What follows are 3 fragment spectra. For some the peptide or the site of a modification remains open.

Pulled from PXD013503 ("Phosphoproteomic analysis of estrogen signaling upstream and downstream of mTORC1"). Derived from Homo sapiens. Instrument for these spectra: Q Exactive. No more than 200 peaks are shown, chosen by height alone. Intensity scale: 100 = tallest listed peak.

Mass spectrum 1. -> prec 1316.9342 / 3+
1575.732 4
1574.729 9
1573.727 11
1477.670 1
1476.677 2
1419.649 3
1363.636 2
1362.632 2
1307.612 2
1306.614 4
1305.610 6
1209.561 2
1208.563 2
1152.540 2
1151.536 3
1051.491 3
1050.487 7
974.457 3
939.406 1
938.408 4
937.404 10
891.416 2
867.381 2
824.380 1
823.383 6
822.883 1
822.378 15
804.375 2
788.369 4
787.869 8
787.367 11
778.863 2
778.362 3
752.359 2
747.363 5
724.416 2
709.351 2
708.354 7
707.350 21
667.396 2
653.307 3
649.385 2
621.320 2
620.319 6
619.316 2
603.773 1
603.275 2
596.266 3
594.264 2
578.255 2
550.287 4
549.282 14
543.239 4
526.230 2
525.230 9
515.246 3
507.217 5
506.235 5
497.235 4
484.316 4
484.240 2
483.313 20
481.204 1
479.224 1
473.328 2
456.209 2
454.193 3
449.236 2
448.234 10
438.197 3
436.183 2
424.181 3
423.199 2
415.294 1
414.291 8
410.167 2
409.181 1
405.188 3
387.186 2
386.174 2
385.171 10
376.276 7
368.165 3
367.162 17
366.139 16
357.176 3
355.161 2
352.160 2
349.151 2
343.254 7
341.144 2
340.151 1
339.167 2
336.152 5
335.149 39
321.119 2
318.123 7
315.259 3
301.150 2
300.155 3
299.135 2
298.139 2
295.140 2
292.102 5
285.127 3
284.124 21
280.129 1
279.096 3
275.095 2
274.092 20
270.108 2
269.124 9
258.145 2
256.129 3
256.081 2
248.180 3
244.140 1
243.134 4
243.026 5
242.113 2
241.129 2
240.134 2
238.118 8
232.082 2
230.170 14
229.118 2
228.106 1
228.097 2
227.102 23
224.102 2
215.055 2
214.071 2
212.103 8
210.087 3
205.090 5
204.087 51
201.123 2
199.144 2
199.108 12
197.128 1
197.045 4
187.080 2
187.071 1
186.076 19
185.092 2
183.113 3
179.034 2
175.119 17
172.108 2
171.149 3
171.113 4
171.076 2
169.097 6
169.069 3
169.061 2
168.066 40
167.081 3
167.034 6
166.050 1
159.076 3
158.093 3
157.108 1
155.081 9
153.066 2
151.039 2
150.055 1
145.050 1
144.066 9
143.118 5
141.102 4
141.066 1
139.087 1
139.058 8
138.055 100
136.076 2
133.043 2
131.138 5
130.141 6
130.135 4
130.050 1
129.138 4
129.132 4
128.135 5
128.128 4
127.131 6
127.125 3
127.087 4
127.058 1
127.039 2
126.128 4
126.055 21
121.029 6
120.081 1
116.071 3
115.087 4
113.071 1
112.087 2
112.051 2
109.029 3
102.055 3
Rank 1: unidentified

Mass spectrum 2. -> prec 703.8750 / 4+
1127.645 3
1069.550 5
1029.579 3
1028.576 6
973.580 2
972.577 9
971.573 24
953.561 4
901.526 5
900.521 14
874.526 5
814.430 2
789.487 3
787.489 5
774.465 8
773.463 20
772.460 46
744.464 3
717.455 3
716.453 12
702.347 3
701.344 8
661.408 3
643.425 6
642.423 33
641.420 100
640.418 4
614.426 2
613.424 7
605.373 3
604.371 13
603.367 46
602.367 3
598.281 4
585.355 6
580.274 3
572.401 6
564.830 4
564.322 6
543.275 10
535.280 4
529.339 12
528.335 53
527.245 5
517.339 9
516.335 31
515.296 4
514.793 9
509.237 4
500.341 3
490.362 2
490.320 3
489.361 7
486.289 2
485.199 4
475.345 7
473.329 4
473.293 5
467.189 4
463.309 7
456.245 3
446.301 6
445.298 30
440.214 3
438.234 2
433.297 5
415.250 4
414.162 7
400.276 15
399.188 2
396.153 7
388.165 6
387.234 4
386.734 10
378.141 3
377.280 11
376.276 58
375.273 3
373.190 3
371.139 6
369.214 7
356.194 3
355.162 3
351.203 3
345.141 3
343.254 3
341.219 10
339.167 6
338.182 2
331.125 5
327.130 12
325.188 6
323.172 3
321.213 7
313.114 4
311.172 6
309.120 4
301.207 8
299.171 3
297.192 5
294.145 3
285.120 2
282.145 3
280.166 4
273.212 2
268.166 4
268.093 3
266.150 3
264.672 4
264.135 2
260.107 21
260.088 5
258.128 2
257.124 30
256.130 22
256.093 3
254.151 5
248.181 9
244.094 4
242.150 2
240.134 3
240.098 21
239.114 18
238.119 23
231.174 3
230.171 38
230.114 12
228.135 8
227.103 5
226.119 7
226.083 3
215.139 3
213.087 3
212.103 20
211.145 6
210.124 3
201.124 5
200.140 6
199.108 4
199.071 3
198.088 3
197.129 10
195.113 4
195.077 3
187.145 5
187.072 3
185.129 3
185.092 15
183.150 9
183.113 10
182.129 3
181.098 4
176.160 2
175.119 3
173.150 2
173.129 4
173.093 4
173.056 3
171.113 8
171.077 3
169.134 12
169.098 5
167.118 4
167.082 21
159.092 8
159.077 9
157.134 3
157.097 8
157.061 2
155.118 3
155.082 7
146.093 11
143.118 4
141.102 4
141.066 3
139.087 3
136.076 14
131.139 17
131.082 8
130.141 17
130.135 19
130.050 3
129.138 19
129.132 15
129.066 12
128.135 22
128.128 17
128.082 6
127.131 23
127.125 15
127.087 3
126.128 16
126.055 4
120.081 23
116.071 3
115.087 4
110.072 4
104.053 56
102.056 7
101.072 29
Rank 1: unknown

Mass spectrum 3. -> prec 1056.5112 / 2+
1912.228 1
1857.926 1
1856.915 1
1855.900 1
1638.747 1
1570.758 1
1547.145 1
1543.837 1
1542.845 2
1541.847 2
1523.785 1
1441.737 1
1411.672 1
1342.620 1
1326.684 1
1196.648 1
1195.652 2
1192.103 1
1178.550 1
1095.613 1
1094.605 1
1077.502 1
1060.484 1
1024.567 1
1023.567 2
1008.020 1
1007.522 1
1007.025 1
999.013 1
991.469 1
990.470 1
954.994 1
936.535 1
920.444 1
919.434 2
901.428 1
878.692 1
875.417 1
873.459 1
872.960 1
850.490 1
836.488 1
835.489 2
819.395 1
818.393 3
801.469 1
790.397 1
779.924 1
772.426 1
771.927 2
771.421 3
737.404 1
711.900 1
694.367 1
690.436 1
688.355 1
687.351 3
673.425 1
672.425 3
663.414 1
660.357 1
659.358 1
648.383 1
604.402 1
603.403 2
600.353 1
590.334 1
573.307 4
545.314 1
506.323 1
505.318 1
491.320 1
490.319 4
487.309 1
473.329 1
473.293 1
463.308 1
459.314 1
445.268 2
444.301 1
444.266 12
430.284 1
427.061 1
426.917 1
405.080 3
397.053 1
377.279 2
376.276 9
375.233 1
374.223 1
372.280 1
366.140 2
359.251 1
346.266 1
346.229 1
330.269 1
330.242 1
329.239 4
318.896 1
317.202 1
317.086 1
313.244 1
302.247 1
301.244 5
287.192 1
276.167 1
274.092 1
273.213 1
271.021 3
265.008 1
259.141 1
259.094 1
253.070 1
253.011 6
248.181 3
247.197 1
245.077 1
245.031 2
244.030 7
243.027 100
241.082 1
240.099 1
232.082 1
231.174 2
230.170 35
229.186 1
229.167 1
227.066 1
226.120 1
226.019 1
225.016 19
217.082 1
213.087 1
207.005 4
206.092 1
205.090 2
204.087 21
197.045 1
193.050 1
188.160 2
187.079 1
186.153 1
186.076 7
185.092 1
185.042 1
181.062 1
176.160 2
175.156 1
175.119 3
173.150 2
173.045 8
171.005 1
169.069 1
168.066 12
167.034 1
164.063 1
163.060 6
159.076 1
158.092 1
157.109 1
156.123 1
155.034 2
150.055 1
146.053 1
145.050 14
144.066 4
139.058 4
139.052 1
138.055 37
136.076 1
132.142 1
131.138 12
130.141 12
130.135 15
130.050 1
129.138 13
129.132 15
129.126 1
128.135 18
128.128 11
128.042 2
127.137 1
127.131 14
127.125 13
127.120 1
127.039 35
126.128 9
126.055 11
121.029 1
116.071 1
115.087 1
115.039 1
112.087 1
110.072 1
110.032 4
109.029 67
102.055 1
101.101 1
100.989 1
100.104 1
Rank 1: no peptide assigned